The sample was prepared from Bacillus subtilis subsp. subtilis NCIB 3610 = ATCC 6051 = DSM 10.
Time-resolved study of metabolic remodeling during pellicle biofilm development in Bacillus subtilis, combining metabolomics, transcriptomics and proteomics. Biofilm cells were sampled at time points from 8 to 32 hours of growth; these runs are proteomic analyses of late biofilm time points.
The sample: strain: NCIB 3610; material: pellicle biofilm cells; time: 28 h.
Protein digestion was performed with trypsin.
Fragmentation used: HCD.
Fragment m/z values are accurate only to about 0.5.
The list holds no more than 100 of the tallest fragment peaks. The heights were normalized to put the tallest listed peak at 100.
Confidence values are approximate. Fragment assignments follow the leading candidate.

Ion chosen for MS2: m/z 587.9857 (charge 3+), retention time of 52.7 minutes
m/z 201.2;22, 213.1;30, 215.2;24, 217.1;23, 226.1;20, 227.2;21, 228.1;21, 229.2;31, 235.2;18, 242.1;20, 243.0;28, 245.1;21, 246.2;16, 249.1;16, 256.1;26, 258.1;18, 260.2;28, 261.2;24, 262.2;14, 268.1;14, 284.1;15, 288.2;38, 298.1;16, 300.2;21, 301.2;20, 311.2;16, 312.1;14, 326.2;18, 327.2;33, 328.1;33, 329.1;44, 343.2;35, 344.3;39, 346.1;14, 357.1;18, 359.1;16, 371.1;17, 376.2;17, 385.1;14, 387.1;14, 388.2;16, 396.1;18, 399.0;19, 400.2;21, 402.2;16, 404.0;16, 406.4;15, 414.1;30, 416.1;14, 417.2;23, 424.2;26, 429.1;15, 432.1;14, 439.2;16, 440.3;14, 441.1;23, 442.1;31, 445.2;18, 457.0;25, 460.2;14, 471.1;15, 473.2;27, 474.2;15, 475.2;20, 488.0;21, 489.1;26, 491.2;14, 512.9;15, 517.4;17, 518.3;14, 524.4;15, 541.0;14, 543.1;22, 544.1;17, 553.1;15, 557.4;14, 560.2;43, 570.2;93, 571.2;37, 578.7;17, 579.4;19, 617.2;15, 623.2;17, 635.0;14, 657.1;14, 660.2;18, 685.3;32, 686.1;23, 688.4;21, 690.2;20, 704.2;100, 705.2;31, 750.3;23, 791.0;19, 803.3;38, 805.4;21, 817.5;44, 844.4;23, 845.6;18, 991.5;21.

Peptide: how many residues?
17 amino acid residues.

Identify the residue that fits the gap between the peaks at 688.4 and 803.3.
The gap amounts to 114.9; the matching residue is aspartate (D) at residue mass 115.0.

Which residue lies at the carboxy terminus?
Arginine [R].

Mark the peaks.
288.2 y2 +LR
417.2 y3 +E
488.0 y4 +A
704.2 y6 +DT
817.5 y7 +I
256.1 b3 +LAA
617.2 b6 +YVV
688.4 b7 +A
803.3 b8 +D
473.2 b10^2+ +AA
705.2 y6 iso1

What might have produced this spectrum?
  LAAYVVADAAIDTAELR, very strong

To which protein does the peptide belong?
Dimodular nonribosomal peptide synthase (dhbF, P45745), residues 897 to 913.